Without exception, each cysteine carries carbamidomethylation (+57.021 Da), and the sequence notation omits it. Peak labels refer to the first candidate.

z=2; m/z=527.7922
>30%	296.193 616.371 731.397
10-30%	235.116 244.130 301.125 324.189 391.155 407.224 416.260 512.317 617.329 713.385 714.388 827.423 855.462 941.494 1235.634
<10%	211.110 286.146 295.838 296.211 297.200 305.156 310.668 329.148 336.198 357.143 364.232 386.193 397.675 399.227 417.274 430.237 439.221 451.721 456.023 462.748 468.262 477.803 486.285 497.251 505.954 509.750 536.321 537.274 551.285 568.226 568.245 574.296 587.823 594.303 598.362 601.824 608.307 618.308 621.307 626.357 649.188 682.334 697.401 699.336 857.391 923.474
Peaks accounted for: 211.110 [b2] | 286.146 [y2-17] | 296.193 [a3] | 324.189 [b3] | 399.227 [y3-17] | 416.260 [y3] | 439.221 [b4] | 462.748 [y8-17^2] | 512.317 [y4-17] | 598.362 [y5-18] | 616.371 [y5] | 621.307 [b6-18] | 713.385 [y6-18] | 714.388 [y6-17] | 731.397 [y6] | 923.474 [y8-18] | 941.494 [y8]
Candidate: LN[Ammonia-loss]IDSIIQR, probability 0.65; something else, probability 0.35
Observed mass: 1053.570 Da

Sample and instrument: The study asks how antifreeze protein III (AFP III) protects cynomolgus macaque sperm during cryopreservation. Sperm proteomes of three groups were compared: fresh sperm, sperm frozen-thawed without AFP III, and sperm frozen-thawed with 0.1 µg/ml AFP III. Sample conditions: organism: Macaca fascicularis; material: sperm. The protein sample was treated with trypsin for digestion. Instrument for these spectra: timsTOF Pro.